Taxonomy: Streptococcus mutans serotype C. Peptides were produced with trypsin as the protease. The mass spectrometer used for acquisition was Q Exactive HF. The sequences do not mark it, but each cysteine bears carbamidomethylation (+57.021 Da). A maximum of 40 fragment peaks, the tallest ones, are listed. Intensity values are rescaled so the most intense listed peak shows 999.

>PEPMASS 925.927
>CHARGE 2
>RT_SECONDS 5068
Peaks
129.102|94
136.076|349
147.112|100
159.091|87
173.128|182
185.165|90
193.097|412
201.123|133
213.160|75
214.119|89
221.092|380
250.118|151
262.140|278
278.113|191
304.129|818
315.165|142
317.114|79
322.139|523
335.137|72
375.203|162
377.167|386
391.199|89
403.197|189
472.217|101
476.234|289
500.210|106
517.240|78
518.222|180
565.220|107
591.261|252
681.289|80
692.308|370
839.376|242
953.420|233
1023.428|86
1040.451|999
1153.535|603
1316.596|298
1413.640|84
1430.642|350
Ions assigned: {"1040.451": "y9", "304.129": "b3-H2O", "1153.535": "y10", "322.139": "b3", "193.097": "a2", "377.167": "y3", "221.092": "b2", "692.308": "y6", "1430.642": "y12", "136.076": "Imm-Y", "1316.596": "y11", "476.234": "y4", "262.140": "y2", "591.261": "y5", "839.376": "y7", "953.420": "y8", "278.113": "int NY", "403.197": "b4-H2O", "173.128": "int TV-CO", "518.222": "b5-NH3", "250.118": "int NY-CO", "315.165": "int TVN", "201.123": "int TV", "147.112": "y1", "129.102": "y1-H2O", "391.199": "int NYI", "214.119": "int VN", "1023.428": "y9-NH3", "681.289": "b6-NH3", "517.240": "b5-H2O"}
Match: GYTVNYISNFTDVDDK
Chance of being right: 0.99
Chemical formula: C82H119N19O30
Monoisotopic mass: 1849.8370 Da
Bonds covered: 14 of 15
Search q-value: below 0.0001
Precursor neutral mass: 1849.839 Da
Residues whose order the peaks leave open: G1-Y2